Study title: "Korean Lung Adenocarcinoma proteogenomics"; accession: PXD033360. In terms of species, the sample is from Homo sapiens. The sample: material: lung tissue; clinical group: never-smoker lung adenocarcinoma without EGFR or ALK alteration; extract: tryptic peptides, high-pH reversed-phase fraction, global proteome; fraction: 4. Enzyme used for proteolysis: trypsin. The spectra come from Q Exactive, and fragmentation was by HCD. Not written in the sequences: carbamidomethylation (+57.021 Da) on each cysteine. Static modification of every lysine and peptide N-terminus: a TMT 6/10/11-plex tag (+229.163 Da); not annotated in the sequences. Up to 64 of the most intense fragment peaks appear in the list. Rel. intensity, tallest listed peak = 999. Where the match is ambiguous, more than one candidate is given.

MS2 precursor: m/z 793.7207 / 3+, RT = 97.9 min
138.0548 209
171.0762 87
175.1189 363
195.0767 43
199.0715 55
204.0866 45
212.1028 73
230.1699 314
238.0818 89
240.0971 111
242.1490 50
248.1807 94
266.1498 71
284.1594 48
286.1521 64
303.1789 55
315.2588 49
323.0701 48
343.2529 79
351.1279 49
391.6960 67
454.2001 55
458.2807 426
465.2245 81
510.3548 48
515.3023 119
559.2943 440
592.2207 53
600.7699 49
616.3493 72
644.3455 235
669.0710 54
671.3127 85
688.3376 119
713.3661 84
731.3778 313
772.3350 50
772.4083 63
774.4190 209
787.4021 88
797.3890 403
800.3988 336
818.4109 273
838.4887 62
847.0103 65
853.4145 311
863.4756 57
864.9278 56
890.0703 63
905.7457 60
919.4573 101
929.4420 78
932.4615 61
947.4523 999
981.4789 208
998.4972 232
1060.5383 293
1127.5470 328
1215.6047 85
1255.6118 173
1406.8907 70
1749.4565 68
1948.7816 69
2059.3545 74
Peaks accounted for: b7 = 947.4523 | y4 = 559.2943 | b2 = 458.2807 | y1 = 175.1189 | b6-H2O = 800.3988 | y9-CH4SO = 1127.5470 | intact tag = 230.1699 | b5 = 731.3778 | b8 = 1060.5383 | b6 = 818.4109 | b4 = 644.3455 | y8-CH4SO = 998.4972 | b3 = 515.3023 | y5 = 688.3376 | a7 = 919.4573 | y6 = 787.4021 | y5-NH3 = 671.3127 | b5-H2O = 713.3661 | b1 = 343.2529 | b7-H2O = 929.4420 | a4 = 616.3493 | y2-NH3 = 286.1521 | y2 = 303.1789 | int. LQ = 242.1490 | a1 = 315.2588
Sequence: LDGESSELQEQM[+15.9949]VEQQQR
Confidence: 0.90
Alternative assignments: none in contention
Modifications: oxidation on M12
Chemical formula: C93[13C]4H160N27[15N]O39S
Precursor mass error: +7.6 ppm
Intensity explained: 61%
Protein match: Myosin-14 (MYH14, Q7Z406)
Position in protein: 1077-1094
Protein's organism: Homo sapiens